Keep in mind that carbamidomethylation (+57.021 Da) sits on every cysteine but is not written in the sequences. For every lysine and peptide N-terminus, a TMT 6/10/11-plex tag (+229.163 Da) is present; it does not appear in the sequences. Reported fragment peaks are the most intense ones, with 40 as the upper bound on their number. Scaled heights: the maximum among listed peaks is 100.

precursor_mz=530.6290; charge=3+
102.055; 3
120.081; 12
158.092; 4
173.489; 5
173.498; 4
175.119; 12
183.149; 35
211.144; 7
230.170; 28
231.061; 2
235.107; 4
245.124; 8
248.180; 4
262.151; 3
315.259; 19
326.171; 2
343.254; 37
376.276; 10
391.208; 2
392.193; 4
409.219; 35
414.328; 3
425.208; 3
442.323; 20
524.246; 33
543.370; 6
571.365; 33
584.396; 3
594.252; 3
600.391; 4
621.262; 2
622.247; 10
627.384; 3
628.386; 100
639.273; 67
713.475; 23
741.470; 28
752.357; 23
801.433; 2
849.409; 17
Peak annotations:
628.39 → b4
639.27 → y5
343.25 → b1
409.22 → y3
183.15 → internal LP-CO
571.37 → b3
524.25 → y4
230.17 → whole tag
741.47 → b5
713.48 → a5
752.36 → y6
442.32 → b2
315.26 → a1
849.41 → y7
120.08 → imm. F
175.12 → y1
622.25 → y5-NH3
245.12 → y2-NH3
211.14 → internal LP
543.37 → a3
600.39 → a4
158.09 → y1-NH3
235.11 → internal FS
392.19 → y3-NH3
414.33 → a2
262.15 → y2
102.06 → imm. E
425.21 → y7++
231.06 → internal N[+0.9840]D
621.26 → y5-H2O
391.21 → y3-H2O
326.17 → internal PIN[+0.9840]
Peptide matches:
  IVEGLPIN[+0.9840]DFSR (prob. 99%)
Modifications: deamidation on N8
Elemental formula: C69[13C]4H117N16[15N]O22
Monoisotopic mass: 1588.8664 Da
Mass error: -0.7 ppm
Intensity explained: 95%
Neutral mass: 1588.865 Da
Order taken from the database: none

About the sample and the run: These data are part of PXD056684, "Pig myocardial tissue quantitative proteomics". The sample analysed here came from Sus scrofa domesticus. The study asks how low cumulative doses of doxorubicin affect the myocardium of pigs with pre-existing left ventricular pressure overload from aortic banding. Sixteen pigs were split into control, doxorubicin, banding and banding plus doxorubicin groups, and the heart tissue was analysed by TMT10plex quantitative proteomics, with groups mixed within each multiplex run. enzyme=trypsin. For these measurements the instrument was Orbitrap Fusion and fragmentation was done by HCD.